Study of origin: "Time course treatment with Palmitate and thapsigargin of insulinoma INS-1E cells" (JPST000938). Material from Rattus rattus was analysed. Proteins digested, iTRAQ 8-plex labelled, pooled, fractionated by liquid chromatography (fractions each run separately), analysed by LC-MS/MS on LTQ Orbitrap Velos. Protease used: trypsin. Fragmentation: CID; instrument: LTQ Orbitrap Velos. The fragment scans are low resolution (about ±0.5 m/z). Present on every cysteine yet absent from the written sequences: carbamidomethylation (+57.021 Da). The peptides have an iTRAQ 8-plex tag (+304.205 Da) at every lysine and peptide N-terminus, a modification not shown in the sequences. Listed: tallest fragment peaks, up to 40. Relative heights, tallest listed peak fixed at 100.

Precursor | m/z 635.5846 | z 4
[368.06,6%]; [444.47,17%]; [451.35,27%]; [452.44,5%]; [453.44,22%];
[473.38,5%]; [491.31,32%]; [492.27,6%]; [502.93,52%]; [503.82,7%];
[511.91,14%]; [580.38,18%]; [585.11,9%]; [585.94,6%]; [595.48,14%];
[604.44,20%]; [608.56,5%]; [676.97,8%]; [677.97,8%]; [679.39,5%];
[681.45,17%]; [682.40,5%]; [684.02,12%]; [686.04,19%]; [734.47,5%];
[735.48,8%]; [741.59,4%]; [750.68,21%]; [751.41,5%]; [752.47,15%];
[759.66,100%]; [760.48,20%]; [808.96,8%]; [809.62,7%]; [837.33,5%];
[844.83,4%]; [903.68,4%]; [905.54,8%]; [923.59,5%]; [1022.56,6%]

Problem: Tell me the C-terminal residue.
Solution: Residue: lysine (K).

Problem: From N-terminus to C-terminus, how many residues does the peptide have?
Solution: The peptide is 18 residues long.

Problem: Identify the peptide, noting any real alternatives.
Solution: SVPM[Oxidation]STVFYPSDGVATEK
Probability correct: 99%

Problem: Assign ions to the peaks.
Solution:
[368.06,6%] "none"; [444.47,17%] "none"; [451.35,27%] "y1"; [452.44,5%] "y1 M+1"; [453.44,22%] "none";
[473.38,5%] "b2-H2O"; [491.31,32%] "b2"; [492.27,6%] "b2 M+1"; [502.93,52%] "none"; [503.82,7%] "none";
[511.91,14%] "b7 2+"; [580.38,18%] "y2"; [585.11,9%] "none"; [585.94,6%] "none"; [595.48,14%] "y9-H2O 2+";
[604.44,20%] "y9 2+"; [608.56,5%] "none"; [676.97,8%] "y10-H2O 2+"; [677.97,8%] "none"; [679.39,5%] "none";
[681.45,17%] "y3"; [682.40,5%] "y3 M+1"; [684.02,12%] "none"; [686.04,19%] "y10 2+"; [734.47,5%] "y4-H2O";
[735.48,8%] "none"; [741.59,4%] "none"; [750.68,21%] "none"; [751.41,5%] "none"; [752.47,15%] "y4";
[759.66,100%] "y11 2+"; [760.48,20%] "none"; [808.96,8%] "y12 2+"; [809.62,7%] "none"; [837.33,5%] "none";
[844.83,4%] "none"; [903.68,4%] "none"; [905.54,8%] "b6-H2O"; [923.59,5%] "b6"; [1022.56,6%] "b7"

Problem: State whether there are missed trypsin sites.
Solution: Missed sites: 0.